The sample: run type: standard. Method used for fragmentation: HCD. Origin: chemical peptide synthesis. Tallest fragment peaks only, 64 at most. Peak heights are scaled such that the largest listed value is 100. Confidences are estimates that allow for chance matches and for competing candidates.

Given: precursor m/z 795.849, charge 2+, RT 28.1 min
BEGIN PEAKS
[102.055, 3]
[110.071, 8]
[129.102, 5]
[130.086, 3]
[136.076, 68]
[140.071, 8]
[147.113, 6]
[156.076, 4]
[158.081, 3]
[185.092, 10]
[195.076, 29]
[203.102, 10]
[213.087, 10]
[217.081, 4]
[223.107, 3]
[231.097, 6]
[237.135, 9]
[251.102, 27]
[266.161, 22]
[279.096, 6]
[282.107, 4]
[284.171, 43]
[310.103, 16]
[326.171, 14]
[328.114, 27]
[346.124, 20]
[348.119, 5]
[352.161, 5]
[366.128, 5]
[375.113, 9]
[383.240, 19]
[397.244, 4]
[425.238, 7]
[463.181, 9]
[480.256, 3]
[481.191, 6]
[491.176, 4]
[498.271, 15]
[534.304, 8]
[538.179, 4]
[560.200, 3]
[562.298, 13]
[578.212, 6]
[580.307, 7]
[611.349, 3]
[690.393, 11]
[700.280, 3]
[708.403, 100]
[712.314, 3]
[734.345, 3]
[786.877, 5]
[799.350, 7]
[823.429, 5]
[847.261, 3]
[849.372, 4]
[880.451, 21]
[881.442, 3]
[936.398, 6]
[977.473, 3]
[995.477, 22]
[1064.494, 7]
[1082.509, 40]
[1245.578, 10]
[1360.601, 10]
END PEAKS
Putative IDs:
1. ETDYSDGDPLDVHK	99%
Backbone bonds with an ion: 12 of 13
Measured neutral mass: 1589.683 Da
Order not shown by the fragments: E1-T2
Marked peaks:
m/z 102.055: a1
m/z 110.071: imm. H
m/z 129.102: y1-H2O
m/z 130.086: y1-NH3
m/z 136.076: imm. Y
m/z 147.113: y1
m/z 203.102: a2
m/z 213.087: b2-H2O
m/z 217.081: int TD
m/z 223.107: int YS-CO
m/z 231.097: b2
m/z 237.135: int VH
m/z 251.102: int YS
m/z 266.161: y2-H2O
m/z 279.096: int DY
m/z 284.171: y2
m/z 326.171: int DPL
m/z 328.114: b3-H2O
m/z 346.124: b3
m/z 348.119: int DYS-H2O
m/z 352.161: int DVH
m/z 366.128: int DYS
m/z 375.113: int SDGD
m/z 383.240: y3
m/z 425.238: int PLDV
m/z 480.256: y4-H2O
m/z 491.176: b4-H2O
m/z 498.271: y4
m/z 562.298: int PLDVH
m/z 578.212: b5-H2O
m/z 611.349: y5
m/z 690.393: y6-H2O
m/z 708.403: y6
m/z 823.429: y7
m/z 880.451: y8
m/z 977.473: y9-H2O
m/z 995.477: y9
m/z 1064.494: y10-H2O
m/z 1082.509: y10
m/z 1245.578: y11
m/z 1360.601: y12